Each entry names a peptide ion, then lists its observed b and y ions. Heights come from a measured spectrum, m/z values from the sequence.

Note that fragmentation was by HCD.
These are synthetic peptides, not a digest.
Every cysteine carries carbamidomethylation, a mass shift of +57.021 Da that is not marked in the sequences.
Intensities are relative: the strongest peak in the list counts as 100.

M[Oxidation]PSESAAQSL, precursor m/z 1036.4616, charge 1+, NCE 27
245.095 = 18 [b2]
332.127 = 6 [b3]
347.193 = 19 [y3]
418.230 = 5 [y4]
461.170 = 36 [b4]
548.202 = 38 [b5]
576.299 = 15 [y6]
619.239 = 68 [b6]
690.276 = 100 [b7]
705.341 = 11 [y7]
792.373 = 12 [y8]
818.335 = 99 [b8]
889.426 = 13 [y9]
905.367 = 50 [b9]

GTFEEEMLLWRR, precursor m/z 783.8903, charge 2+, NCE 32
159.076 = 9 [b2]
175.119 = 100 [y1]
306.145 = 7 [b3]
331.220 = 8 [y2]
435.187 = 15 [b4]
437.758 = 49 [y6^2]
502.279 = 60 [y7^2]
517.299 = 13 [y3]
564.230 = 6 [b5]
566.800 = 66 [y8^2]
630.383 = 13 [y4]
631.322 = 14 [y9^2]
693.273 = 12 [b6]
704.856 = 35 [y10^2]
743.468 = 12 [y5]
755.380 = 13 [y11^2]
824.313 = 14 [b7]
874.508 = 15 [y6]
937.397 = 12 [b8]
1003.551 = 8 [y7]
1050.481 = 5 [b9]
1132.593 = 9 [y8]
1261.636 = 3 [y9]
1392.662 = 30 [b11]

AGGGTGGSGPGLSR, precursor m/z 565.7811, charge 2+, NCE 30
129.066 = 14 [b2]
175.119 = 13 [y1]
186.087 = 9 [b3]
243.109 = 12 [b4]
262.151 = 22 [y2]
344.156 = 10 [b5]
394.206 = 4 [y9^2]
444.730 = 9 [y10^2]
473.241 = 10 [y11^2]
501.752 = 9 [y12^2]
529.309 = 28 [y5]
586.331 = 42 [y6]
673.363 = 27 [y7]
730.384 = 47 [y8]
787.406 = 100 [y9]
888.453 = 25 [y10]
945.475 = 8 [y11]
1002.496 = 7 [y12]

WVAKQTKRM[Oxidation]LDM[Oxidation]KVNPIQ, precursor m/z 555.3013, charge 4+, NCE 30
147.076 = 100 [y1]
260.160 = 3 [y2]
286.155 = 12 [b2]
357.213 = 4 [y3]
458.583 = 2 [b11^3]
471.256 = 1 [y4]
485.287 = 1 [b4]
507.595 = 1 [b12^3]
537.287 = 2 [y9^2]
550.294 = 2 [b13^3]
570.325 = 1 [y5]
573.316 = 3 [b9^2]
578.639 = 1 [y14^3]
583.316 = 4 [b14^3]
613.346 = 1 [b5]
621.331 = 19 [b15^3]
621.338 = 19 [y15^3]
629.858 = 1 [b10^2]
645.017 = 12 [y16^3]
653.682 = 24 [b16^3]
678.040 = 4 [y17^3]
687.372 = 6 [b11^2]
691.376 = 24 [b17^3]
760.889 = 2 [b12^2]
824.937 = 1 [b13^2]
842.488 = 2 [b7]
867.456 = 1 [y14^2]
874.471 = 3 [b14^2]
931.492 = 7 [b15^2]
931.503 = 7 [y15^2]